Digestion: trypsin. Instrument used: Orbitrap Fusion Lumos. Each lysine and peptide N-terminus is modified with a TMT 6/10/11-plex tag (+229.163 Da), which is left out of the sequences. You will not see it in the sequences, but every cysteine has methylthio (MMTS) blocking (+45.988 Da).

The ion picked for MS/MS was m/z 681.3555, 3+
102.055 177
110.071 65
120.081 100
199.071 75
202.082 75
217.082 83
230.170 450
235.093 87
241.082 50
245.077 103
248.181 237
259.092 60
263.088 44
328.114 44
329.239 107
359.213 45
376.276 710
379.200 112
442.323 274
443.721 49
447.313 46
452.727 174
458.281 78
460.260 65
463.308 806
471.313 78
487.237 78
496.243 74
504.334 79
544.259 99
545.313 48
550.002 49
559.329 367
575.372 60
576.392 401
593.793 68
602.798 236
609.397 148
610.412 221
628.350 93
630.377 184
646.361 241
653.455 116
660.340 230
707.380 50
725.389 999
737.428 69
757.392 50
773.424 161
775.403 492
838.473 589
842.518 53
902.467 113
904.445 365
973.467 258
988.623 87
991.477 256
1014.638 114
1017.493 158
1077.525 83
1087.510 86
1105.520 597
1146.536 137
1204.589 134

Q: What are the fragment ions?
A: {"376.28": "y1 +K", "463.31": "y2 +S", "576.39": "y3 +L", "725.39": "y4 +C", "838.47": "y5 +L", "359.21": "b1 +E", "460.26": "b2 +T", "559.33": "b3 +V", "646.36": "b4 +S", "775.40": "b5 +E", "904.45": "b6 +E", "991.48": "b7 +S", "1105.52": "b8 +N", "1204.59": "b9 +V", "707.38": "y4-H2O", "628.35": "b4-H2O", "757.39": "b5-H2O", "973.47": "b7-H2O", "1087.51": "b8-H2O", "1077.53": "a8", "199.07": "int. SE-H2O", "202.08": "int. SN", "217.08": "int. SE", "235.09": "int. LC-CO", "241.08": "int. EE-H2O", "259.09": "int. EE", "263.09": "int. LC", "102.06": "immonium E", "230.17": "intact tag"}

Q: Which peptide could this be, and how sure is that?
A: ETVSEESNVLCLSK, almost certain, 99%